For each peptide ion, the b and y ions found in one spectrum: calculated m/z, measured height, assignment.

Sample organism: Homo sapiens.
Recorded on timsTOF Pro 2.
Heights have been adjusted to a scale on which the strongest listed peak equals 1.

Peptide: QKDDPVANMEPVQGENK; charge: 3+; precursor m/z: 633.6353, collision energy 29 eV
(434.712,0.56) b(8)++
(500.232,0.37) b(9)++
(575.278,0.77) y(5)
(584.267,0.77) b(5)
(608.785,0.67) y(11)++
(674.347,0.74) y(6)
(683.336,0.54) b(6)
(754.373,0.41) b(7)
(771.400,1.00) y(7)
(868.416,0.37) b(8)
(900.442,0.47) y(8)
(999.456,0.60) b(9)
(1145.526,0.32) y(10)
(1216.563,0.07) y(11)

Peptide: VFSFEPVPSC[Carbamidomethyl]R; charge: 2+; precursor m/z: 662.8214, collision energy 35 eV
(334.176,0.13) b(3)
(335.150,0.39) y(2)
(422.182,0.17) y(3)
(519.234,0.46) y(4)
(715.356,0.43) y(6)
(844.398,0.32) y(7)
(991.467,0.13) y(8)
(1078.499,1.00) y(9)
(1225.567,0.22) y(10)

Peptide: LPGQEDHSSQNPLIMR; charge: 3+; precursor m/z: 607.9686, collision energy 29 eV
(372.215,1.00) y(6)++
(389.180,0.12) b(7)++
(436.245,0.88) y(7)++
(525.267,0.34) b(5)
(532.328,0.54) y(4)
(629.380,0.46) y(5)
(743.423,0.46) y(6)
(777.353,0.58) b(7)
(777.870,0.65) y(13)++
(806.381,0.34) y(14)++
(854.907,0.24) y(15)++
(871.482,0.32) y(7)
(958.514,0.30) y(8)
(1045.546,0.36) y(9)
(1290.571,0.24) b(12)

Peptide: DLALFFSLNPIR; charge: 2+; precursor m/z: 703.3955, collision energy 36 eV
(300.155,1.00) b(3)
(413.239,0.41) b(4)
(560.308,0.43) b(5)
(699.415,0.98) y(6)
(846.483,0.80) y(7)
(993.552,0.83) y(8)
(1106.636,0.32) y(9)
(1177.673,0.58) y(10)

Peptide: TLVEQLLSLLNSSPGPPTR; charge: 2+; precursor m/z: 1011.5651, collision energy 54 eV
(684.393,1.00) b(6)
(711.378,0.98) y(7)
(912.453,0.64) y(9)
(1025.537,0.36) y(10)
(1138.621,0.83) y(11)
(1225.654,0.49) y(12)

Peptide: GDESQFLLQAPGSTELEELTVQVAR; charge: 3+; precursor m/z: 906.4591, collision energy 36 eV
(473.283,0.78) y(4)
(517.189,0.56) b(5)
(572.352,0.93) y(5)
(673.399,0.68) y(6)
(694.375,0.68) y(12)++
(777.341,0.21) b(7)
(786.483,0.75) y(7)
(814.928,1.00) y(15)++
(914.476,0.74) y(17)++
(915.526,0.60) y(8)
(1018.484,0.52) b(9)
(1027.560,0.42) y(19)++
(1044.568,0.50) y(9)
(1089.521,0.58) b(10)
(1157.652,0.37) y(10)
(1560.718,0.07) b(15)

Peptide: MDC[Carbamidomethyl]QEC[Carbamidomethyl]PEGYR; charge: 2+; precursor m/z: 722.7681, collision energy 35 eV
(247.075,0.08) b(2)
(338.182,0.06) y(2)
(395.204,0.22) y(3)
(407.105,0.30) b(3)
(524.246,0.14) y(4)
(535.164,0.07) b(4)
(621.299,1.00) y(5)
(664.207,0.20) b(5)
(781.330,0.73) y(6)
(824.237,0.10) b(6)
(910.372,0.59) y(7)
(1038.431,0.33) y(8)
(1050.333,0.06) b(8)
(1107.354,0.06) b(9)
(1198.462,0.04) y(9)
(1270.417,0.05) b(10)
(1313.489,0.07) y(10)

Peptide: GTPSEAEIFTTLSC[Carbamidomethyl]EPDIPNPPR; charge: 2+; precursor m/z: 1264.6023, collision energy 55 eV
(272.172,0.63) y(2)
(369.224,0.97) y(3)
(472.204,0.63) b(5)
(543.241,0.30) b(6)
(580.320,0.33) y(5)
(672.284,0.26) b(7)
(693.404,1.00) y(6)
(785.368,0.61) b(8)
(905.484,0.41) y(8)
(932.436,0.21) b(9)
(1033.484,0.40) b(10)
(1034.526,0.05) y(9)
(1134.531,0.22) b(11)
(1194.557,0.34) y(10)
(1247.615,0.30) b(12)
(1281.589,0.32) y(11)
(1394.673,0.27) y(12)
(1495.721,0.23) y(13)
(1623.721,0.55) b(15)

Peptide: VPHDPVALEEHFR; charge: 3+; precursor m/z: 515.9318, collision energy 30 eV
(294.648,0.85) y(4)++
(322.187,0.52) y(2)
(449.214,0.37) b(4)
(459.246,0.43) y(3)
(546.267,1.00) b(5)
(549.291,0.94) y(9)++
(588.289,0.62) y(4)
(606.804,0.92) y(10)++
(645.336,0.77) b(6)
(675.333,0.92) y(11)++
(716.373,0.82) b(7)
(717.331,0.61) y(5)
(829.457,0.49) b(8)
(830.416,1.00) y(6)
(901.453,0.54) y(7)
(1000.521,0.45) y(8)
(1097.574,0.53) y(9)

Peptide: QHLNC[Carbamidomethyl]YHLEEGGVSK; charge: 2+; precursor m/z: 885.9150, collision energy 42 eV
(333.213,0.82) y(3)
(447.256,0.93) y(5)
(576.299,0.47) y(6)
(816.346,0.11) b(6)
(818.425,0.53) y(8)
(1118.548,0.63) y(10)
(1505.705,1.00) y(13)

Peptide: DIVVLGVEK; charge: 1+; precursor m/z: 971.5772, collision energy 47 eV
(427.255,0.60) b(4)
(432.245,0.63) y(4)
(540.339,0.58) b(5)
(545.329,0.99) y(5)
(597.361,0.59) b(6)
(644.398,0.74) y(6)
(696.429,0.55) b(7)
(743.466,1.00) y(7)
(856.550,0.56) y(8)